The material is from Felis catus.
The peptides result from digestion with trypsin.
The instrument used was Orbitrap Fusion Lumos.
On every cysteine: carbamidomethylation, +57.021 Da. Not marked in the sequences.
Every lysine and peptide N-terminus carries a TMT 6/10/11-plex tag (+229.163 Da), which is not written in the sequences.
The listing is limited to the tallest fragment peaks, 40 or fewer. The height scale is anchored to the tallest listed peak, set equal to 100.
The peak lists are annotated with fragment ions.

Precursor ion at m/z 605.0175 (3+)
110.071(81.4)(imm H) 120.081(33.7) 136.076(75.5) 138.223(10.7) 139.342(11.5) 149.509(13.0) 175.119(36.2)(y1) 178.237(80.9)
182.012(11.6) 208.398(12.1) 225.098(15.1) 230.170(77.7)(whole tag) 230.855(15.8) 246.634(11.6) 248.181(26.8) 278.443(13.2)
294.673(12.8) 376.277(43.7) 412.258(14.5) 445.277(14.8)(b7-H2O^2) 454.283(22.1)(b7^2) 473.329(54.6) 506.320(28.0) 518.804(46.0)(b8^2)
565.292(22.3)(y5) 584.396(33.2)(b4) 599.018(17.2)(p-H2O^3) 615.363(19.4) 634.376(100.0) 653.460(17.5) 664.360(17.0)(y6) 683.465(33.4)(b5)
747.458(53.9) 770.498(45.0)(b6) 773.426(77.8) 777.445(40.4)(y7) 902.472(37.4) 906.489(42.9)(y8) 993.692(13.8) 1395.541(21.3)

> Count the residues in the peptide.
Length: 15 residues.

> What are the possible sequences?
  VIAAVSHELVTSTTR: near certain, 99%

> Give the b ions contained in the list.
b4, b5, b6, b7 and b8.